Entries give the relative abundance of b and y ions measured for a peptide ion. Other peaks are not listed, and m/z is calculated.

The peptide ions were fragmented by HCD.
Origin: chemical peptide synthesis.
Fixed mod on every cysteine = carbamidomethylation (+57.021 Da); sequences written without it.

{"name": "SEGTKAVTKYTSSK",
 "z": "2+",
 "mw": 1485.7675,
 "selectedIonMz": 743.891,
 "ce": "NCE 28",
 "mz": [1270.700, 1112.631, 984.536, 913.499, 814.430, 774.399, 713.383, 673.352, 670.838, 635.854, 607.343, 585.288, 574.283, 556.819, 503.246, 422.225, 375.151, 321.177, 234.145, 217.082, 147.113],
 "intensity": [10, 15, 76, 47, 45, 13, 14, 27, 17, 100, 17, 20, 21, 30, 12, 20, 27, 22, 19, 16, 7],
 "ann": ["y(12)", "y(10)", "y(9)", "y(8)", "y(7)", "b(8)", "y(6)", "b(7)", "b(13)^2+", "y(12)^2+", "y(11)^2+", "y(5)", "b(6)", "y(10)^2+", "b(5)", "y(4)", "b(4)", "y(3)", "y(2)", "b(2)", "y(1)"]}

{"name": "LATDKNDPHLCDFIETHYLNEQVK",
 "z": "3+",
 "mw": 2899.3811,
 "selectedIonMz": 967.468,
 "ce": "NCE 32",
 "mz": [1795.832, 1769.816, 1640.774, 1635.801, 1527.690, 1520.774, 1380.621, 1373.706, 1358.637, 1328.111, 1265.594, 1264.082, 1260.622, 1250.600, 1199.560, 1186.552, 1142.539, 1131.579, 1129.531, 1105.564, 1085.997, 1072.017, 1030.532, 1023.491, 1004.465, 992.480, 954.962, 935.936, 898.420, 893.473, 885.412, 855.421, 820.891, 764.348, 760.891, 758.368, 730.409, 690.814, 687.357, 643.341, 633.301, 630.815, 617.325, 566.293, 553.285, 529.298, 515.769, 503.282, 496.743, 401.203, 374.240, 286.176, 246.181, 185.128, 147.113],
 "intensity": [5, 5, 3, 3, 5, 6, 5, 8, 3, 3, 3, 6, 19, 6, 3, 6, 5, 20, 5, 6, 3, 70, 22, 9, 6, 8, 9, 3, 8, 33, 14, 5, 8, 9, 6, 100, 20, 12, 2, 8, 3, 3, 14, 6, 3, 5, 9, 9, 8, 8, 8, 5, 12, 25, 14],
 "ann": ["y(14)", "b(15)", "b(14)", "y(13)", "b(13)", "y(12)", "b(12)", "y(11)", "y(22)^2+", "b(22)^2+", "b(11)", "b(21)^2+", "y(10)", "y(20)^2+", "b(20)^2+", "y(19)^2+", "b(19)^2+", "y(9)", "y(18)^2+", "b(10)", "b(18)^2+", "y(17)^2+", "y(8)", "y(16)^2+", "b(17)^2+", "b(9)", "y(15)^2+", "b(16)^2+", "y(14)^2+", "y(7)", "b(15)^2+", "b(8)", "b(14)^2+", "b(13)^2+", "y(12)^2+", "b(7)", "y(6)", "b(12)^2+", "y(11)^2+", "b(6)", "b(11)^2+", "y(10)^2+", "y(5)", "y(9)^2+", "b(10)^2+", "b(5)", "y(8)^2+", "y(4)", "b(9)^2+", "b(4)", "y(3)", "b(3)", "y(2)", "b(2)", "y(1)"]}

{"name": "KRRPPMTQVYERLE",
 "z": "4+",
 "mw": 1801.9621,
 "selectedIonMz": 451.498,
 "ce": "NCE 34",
 "mz": [808.420, 709.352, 629.348, 547.816, 546.288, 514.949, 498.282, 441.304, 434.253, 417.246, 383.729, 355.179, 332.524, 289.838, 261.145, 148.060],
 "intensity": [4, 46, 2, 26, 52, 3, 100, 1, 22, 16, 5, 5, 2, 2, 3, 12],
 "ann": ["y(6)", "y(5)", "b(10)^2+", "b(9)^2+", "y(4)", "b(12)^3+", "b(8)^2+", "b(3)", "b(7)^2+", "y(3)", "b(6)^2+", "y(5)^2+", "b(8)^3+", "b(7)^3+", "y(2)", "y(1)"]}

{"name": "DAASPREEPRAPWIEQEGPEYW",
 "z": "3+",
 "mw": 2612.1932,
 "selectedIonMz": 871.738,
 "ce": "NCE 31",
 "mz": [1214.072, 1205.059, 1123.527, 1109.533, 1059.006, 1010.480, 981.969, 917.448, 856.380, 853.418, 788.897, 732.355, 727.337, 651.277, 594.256, 590.789, 555.270, 368.160, 258.108, 205.097, 187.071],
 "intensity": [1, 17, 100, 33, 3, 60, 45, 23, 15, 33, 24, 11, 2, 4, 5, 3, 4, 34, 4, 33, 4],
 "ann": ["y(20)^2+", "b(21)^2+", "b(20)^2+", "b(10)", "b(19)^2+", "b(18)^2+", "b(17)^2+", "b(16)^2+", "b(8)", "b(15)^2+", "b(14)^2+", "b(13)^2+", "b(7)", "y(5)", "y(4)", "b(11)^2+", "b(10)^2+", "y(2)", "b(3)", "y(1)", "b(2)"]}

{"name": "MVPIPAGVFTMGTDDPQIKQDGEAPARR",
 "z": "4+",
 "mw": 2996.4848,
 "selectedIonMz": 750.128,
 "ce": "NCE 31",
 "mz": [1465.787, 1279.127, 1230.600, 1195.082, 1166.571, 1117.037, 1043.503, 992.979, 927.459, 898.948, 890.782, 853.087, 848.424, 797.057, 790.911, 765.433, 756.411, 745.027, 733.397, 696.004, 662.322, 620.841, 618.642, 599.634, 570.347, 564.299, 527.609, 500.252, 489.267, 378.709, 328.169, 285.677, 231.116, 175.119],
 "intensity": [3, 9, 6, 9, 3, 30, 27, 21, 39, 6, 1, 38, 7, 5, 14, 2, 15, 4, 100, 4, 8, 4, 7, 2, 3, 5, 4, 1, 26, 12, 7, 6, 18, 6],
 "ann": ["y(13)", "y(24)^2+", "y(23)^2+", "y(22)^2+", "y(21)^2+", "y(20)^2+", "y(19)^2+", "y(18)^2+", "y(17)^2+", "y(16)^2+", "y(25)^3+", "y(24)^3+", "y(15)^2+", "y(22)^3+", "y(14)^2+", "b(8)", "y(7)", "y(20)^3+", "y(13)^2+", "y(19)^3+", "y(18)^3+", "y(11)^2+", "y(17)^3+", "y(16)^3+", "y(5)", "y(10)^2+", "y(14)^3+", "y(9)^2+", "y(13)^3+", "y(7)^2+", "b(3)", "y(5)^2+", "b(2)", "y(1)"]}

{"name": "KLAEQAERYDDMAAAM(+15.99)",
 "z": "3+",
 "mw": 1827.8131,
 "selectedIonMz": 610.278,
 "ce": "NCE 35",
 "mz": [926.505, 832.391, 796.872, 761.354, 725.835, 660.315, 602.801, 442.266, 313.223, 308.127, 242.186, 237.090, 166.053],
 "intensity": [1, 3, 9, 19, 15, 33, 3, 2, 3, 3, 5, 33, 100],
 "ann": ["b(8)", "b(15)^2+", "b(14)^2+", "b(13)^2+", "b(12)^2+", "b(11)^2+", "b(10)^2+", "b(4)", "b(3)", "y(3)", "b(2)", "y(2)", "y(1)"]}

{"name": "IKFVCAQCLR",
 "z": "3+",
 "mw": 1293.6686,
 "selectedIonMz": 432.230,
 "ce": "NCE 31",
 "mz": [1053.497, 906.428, 807.360, 719.391, 647.329, 591.300, 576.292, 488.323, 448.234, 404.184, 389.255, 324.681, 288.203, 242.186, 175.119],
 "intensity": [12, 16, 36, 4, 55, 21, 74, 7, 100, 6, 15, 4, 25, 16, 41],
 "ann": ["y(8)", "y(7)", "y(6)", "b(6)", "y(5)", "y(9)^2+", "y(4)", "b(4)", "y(3)", "y(6)^2+", "b(3)", "b(5)^2+", "y(2)", "b(2)", "y(1)"]}

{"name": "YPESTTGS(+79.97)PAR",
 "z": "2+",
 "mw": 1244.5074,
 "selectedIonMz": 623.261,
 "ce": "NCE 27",
 "mz": [1082.451, 1071.403, 985.399, 856.356, 769.324, 679.293, 668.276, 578.246, 567.229, 541.729, 510.207, 477.198, 390.166, 343.209, 261.123, 175.119],
 "intensity": [7, 1, 21, 27, 14, 1, 12, 3, 9, 100, 2, 7, 16, 31, 18, 7],
 "ann": ["y(10)", "b(10)", "y(9)", "y(8)", "y(7)", "b(6)", "y(6)", "b(5)", "y(5)", "y(10)^2+", "y(4)", "b(4)", "b(3)", "y(3)", "b(2)", "y(1)"]}

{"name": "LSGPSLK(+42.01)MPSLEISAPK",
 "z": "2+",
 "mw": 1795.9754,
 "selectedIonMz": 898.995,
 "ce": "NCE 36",
 "mz": [1442.792, 1355.760, 1242.676, 1072.571, 941.530, 844.477, 770.426, 757.445, 698.381, 644.361, 555.314, 515.319, 442.230, 402.235, 355.198, 315.203, 258.145, 244.166, 201.123, 147.113],
 "intensity": [5, 8, 31, 56, 100, 6, 2, 5, 15, 14, 2, 19, 12, 32, 7, 20, 2, 65, 5, 10],
 "ann": ["y(13)", "y(12)", "y(11)", "y(10)", "y(9)", "y(8)", "y(14)^2+", "y(7)", "b(13)^2+", "y(6)", "b(6)", "y(5)", "b(5)", "y(4)", "b(4)", "y(3)", "b(3)", "y(2)", "b(2)", "y(1)"]}

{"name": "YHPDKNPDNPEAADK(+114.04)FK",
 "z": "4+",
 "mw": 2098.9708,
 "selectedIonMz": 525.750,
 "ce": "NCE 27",
 "mz": [1081.470, 1019.516, 967.427, 922.463, 793.420, 755.347, 725.323, 722.383, 689.805, 673.323, 654.286, 651.346, 600.623, 589.765, 541.239, 536.319, 513.209, 510.261, 484.217, 449.218, 436.527, 426.704, 397.214, 378.177, 361.695, 326.177, 301.130, 294.181, 147.113],
 "intensity": [6, 5, 3, 9, 76, 7, 5, 47, 32, 17, 33, 55, 4, 20, 53, 19, 4, 42, 10, 3, 5, 4, 5, 12, 10, 3, 100, 23, 15],
 "ann": ["b(9)", "y(8)", "b(8)", "y(7)", "y(6)", "b(6)", "b(13)^2+", "y(5)", "b(12)^2+", "y(11)^2+", "b(11)^2+", "y(4)", "y(15)^3+", "b(10)^2+", "b(9)^2+", "y(3)", "b(4)", "y(8)^2+", "b(8)^2+", "y(11)^3+", "b(11)^3+", "b(7)^2+", "y(6)^2+", "b(6)^2+", "y(5)^2+", "y(4)^2+", "b(2)", "y(2)", "y(1)"]}

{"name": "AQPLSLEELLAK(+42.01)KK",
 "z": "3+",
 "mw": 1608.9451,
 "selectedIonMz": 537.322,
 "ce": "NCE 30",
 "mz": [1313.804, 1200.720, 1113.688, 1000.604, 871.561, 742.519, 705.932, 657.406, 629.434, 600.864, 557.348, 516.350, 445.313, 275.208, 200.103, 147.113],
 "intensity": [1, 8, 2, 5, 4, 3, 100, 7, 4, 14, 1, 4, 2, 2, 17, 1],
 "ann": ["y(11)", "y(10)", "y(9)", "y(8)", "y(7)", "y(6)", "y(12)^2+", "y(11)^2+", "y(5)", "y(10)^2+", "y(9)^2+", "y(4)", "y(3)", "y(2)", "b(2)", "y(1)"]}

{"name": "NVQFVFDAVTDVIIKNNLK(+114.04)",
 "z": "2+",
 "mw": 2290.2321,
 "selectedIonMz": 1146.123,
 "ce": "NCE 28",
 "mz": [1703.933, 1441.837, 1370.800, 1335.658, 1271.732, 1089.102, 1055.657, 1020.515, 956.589, 921.446, 843.505, 735.382, 730.421, 602.326, 588.314, 489.246, 374.240, 342.177, 261.156, 214.119],
 "intensity": [73, 43, 46, 36, 85, 38, 31, 38, 35, 47, 61, 27, 100, 28, 68, 57, 40, 61, 36, 28],
 "ann": ["y(14)", "y(12)", "y(11)", "b(12)", "y(10)", "y(18)^2+", "y(8)", "b(9)", "y(7)", "b(8)", "y(6)", "b(6)", "y(5)", "y(4)", "b(5)", "b(4)", "y(2)", "b(3)", "y(1)", "b(2)"]}

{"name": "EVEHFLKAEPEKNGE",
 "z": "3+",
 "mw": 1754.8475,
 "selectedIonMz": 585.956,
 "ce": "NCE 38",
 "mz": [1261.642, 1114.574, 1083.547, 1001.490, 954.504, 883.467, 873.395, 802.358, 764.376, 755.372, 719.372, 699.854, 673.315, 642.288, 631.325, 576.262, 557.791, 501.249, 495.220, 477.756, 447.220, 358.161, 337.161, 319.125, 229.118, 205.082, 148.060],
 "intensity": [3, 4, 3, 5, 3, 2, 8, 4, 3, 21, 3, 6, 100, 30, 3, 19, 2, 7, 24, 4, 53, 3, 50, 10, 19, 18, 22],
 "ann": ["y(11)", "y(10)", "b(9)", "y(9)", "b(8)", "b(7)", "y(8)", "y(7)", "y(13)^2+", "b(6)", "b(12)^2+", "y(12)^2+", "y(6)", "b(5)", "y(11)^2+", "y(5)", "y(10)^2+", "y(9)^2+", "b(4)", "b(8)^2+", "y(4)", "b(3)", "y(6)^2+", "y(3)", "b(2)", "y(2)", "y(1)"]}

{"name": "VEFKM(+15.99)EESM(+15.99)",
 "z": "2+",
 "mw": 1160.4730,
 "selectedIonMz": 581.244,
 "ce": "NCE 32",
 "mz": [1062.412, 996.434, 933.369, 909.402, 786.301, 780.360, 658.206, 651.317, 511.170, 504.282, 467.188, 455.205, 382.128, 376.187, 253.085, 229.118, 166.053],
 "intensity": [20, 9, 88, 22, 31, 10, 10, 7, 3, 4, 8, 1, 4, 6, 83, 100, 100],
 "ann": ["y(8)", "b(8)", "y(7)", "b(7)", "y(6)", "b(6)", "y(5)", "b(5)", "y(4)", "b(4)", "y(7)^2+", "b(7)^2+", "y(3)", "b(3)", "y(2)", "b(2)", "y(1)"]}